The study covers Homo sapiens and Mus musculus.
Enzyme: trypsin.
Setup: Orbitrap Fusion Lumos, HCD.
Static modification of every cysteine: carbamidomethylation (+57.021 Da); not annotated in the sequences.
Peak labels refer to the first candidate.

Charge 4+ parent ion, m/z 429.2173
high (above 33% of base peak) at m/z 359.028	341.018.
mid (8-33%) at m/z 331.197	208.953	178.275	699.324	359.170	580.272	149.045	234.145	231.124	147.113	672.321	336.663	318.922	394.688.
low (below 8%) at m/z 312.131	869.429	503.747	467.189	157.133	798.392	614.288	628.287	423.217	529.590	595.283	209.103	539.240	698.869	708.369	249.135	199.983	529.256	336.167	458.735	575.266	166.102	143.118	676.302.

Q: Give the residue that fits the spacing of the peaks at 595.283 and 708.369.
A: The gap comes to 113.086. The residue that fits is leucine or isoleucine (L/I), residue mass 113.084.

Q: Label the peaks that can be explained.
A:
y1 +K: 147.113
y2 +S: 234.145
y3 +P: 331.197
y3²⁺: 166.102
y5 +CH: 628.287
y6 +A: 699.324
y7 +V: 798.392
y8 +A: 869.429
y9²⁺ +H: 503.747
y9³⁺: 336.167
y14³⁺: 529.256
b5: 595.283
b6 +I: 708.369
b7²⁺ +H: 423.217
b8²⁺ +A: 458.735
b2-NH3: 249.135
int HEEA: 467.189
y14³⁺+i: 529.590

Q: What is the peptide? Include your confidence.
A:
1. KHEEAIHAVACHPSK, 99%

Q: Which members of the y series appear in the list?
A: y1, y2, y3, y5, y6, y7, y8, y9 and y14.

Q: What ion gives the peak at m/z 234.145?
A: What appears at m/z 234.145 is y2, namely the last 2 residues (SK), charge 1+.